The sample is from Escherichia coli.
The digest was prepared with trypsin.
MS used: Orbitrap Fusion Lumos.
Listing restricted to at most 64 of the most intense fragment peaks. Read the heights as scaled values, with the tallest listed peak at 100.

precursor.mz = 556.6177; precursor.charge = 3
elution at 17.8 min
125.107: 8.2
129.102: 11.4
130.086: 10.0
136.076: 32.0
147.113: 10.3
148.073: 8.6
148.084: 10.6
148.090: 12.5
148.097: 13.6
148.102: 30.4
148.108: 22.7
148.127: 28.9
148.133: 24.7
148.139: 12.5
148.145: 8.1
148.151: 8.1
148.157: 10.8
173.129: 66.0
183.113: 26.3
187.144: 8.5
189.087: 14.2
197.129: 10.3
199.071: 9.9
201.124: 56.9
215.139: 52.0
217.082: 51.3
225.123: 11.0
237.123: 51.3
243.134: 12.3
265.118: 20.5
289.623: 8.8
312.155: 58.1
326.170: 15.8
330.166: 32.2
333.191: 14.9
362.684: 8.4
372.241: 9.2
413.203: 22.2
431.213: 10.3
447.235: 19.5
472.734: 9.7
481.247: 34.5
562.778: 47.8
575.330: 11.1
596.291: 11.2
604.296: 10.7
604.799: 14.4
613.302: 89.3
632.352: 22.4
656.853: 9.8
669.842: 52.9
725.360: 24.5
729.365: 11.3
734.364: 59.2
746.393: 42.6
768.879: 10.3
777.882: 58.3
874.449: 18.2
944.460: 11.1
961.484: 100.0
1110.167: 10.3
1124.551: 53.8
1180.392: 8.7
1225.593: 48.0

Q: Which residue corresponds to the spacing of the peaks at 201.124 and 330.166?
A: Spacing 129.042 -> glutamate (E), residue mass 129.043.

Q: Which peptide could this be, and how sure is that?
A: LSEITYSQNGKNWK - 99%

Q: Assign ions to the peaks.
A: 961.484 [y8], 613.302 [y10++], 173.129 [a2], 734.364 [y12++], 777.882 [y13++], 312.155 [b3-H2O], 201.124 [b2], 1124.551 [y9], 669.842 [y11++], 215.139 [int IT], 237.123 [int TY-CO], 217.082 [int SE], 1225.593 [y10], 562.778 [y9++], 746.393 [y6], 481.247 [y8++], 330.166 [b3], 136.076 [Y immonium], 183.113 [b2-H2O], 725.360 [y12-H2O++], 632.352 [y5], 265.118 [int TY], 447.235 [y3], 874.449 [y7], 333.191 [y2], 604.799 [y10-H2O++ isotope], 189.087 [int SE-CO], 243.134 [int EI], 129.102 [y1-H2O], 729.365 [y6-NH3], 944.460 [y8-NH3], 575.330 [y4], 225.123 [int EI-H2O], 604.296 [y10-H2O++], 147.113 [y1], 768.879 [y13-H2O++], 197.129 [int IT-H2O], 431.213 [int SEIT], 130.086 [y1-NH3], 199.071 [int SE-H2O], 472.734 [y8-NH3++], 187.144 [int IT-CO]

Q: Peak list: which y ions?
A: y1, y2, y3, y4, y5, y6, y7, y8, y9, y10, y11, y12 and y13.